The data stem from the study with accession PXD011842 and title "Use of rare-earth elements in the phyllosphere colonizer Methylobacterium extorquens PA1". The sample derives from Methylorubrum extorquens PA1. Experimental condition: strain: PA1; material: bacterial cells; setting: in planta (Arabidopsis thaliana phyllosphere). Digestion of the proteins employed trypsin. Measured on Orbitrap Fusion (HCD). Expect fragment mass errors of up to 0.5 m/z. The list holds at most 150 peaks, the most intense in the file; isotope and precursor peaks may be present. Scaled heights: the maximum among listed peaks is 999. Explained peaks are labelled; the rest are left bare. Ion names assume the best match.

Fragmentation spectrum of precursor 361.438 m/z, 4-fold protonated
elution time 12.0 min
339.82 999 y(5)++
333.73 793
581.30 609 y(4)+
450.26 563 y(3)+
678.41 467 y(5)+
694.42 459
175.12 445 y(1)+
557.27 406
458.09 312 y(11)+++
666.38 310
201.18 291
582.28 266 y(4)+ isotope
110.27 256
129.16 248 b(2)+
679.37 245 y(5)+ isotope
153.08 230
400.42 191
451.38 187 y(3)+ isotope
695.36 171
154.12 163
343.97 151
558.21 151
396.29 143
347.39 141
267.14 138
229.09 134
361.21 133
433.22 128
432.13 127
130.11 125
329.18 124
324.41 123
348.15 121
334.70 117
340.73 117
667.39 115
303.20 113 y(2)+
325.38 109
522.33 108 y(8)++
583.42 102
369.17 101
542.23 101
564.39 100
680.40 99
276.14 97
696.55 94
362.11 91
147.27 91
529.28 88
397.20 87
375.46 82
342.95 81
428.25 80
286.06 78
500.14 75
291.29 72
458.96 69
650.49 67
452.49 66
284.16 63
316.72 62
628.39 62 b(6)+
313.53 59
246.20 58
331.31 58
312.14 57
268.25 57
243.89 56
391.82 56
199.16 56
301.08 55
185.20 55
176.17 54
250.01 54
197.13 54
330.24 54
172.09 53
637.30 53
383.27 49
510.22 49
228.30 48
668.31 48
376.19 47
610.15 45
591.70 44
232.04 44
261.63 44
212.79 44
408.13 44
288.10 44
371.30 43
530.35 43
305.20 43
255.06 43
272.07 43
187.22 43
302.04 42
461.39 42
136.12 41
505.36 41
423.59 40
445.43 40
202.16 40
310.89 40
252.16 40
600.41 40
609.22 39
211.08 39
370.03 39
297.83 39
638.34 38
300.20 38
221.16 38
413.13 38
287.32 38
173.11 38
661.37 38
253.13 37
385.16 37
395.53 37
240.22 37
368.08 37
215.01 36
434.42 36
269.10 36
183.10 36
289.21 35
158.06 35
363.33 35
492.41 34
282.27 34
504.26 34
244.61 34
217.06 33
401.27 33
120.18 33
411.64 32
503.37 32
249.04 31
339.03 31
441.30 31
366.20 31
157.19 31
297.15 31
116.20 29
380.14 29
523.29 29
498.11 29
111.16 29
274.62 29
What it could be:
* AGDRVEHPMFKR [confident, 99%]
Calculated mass: 1441.7249 Da
Observed mass: 1441.723 Da
Order not fixed by the main ion series: D3-R4, V5-E6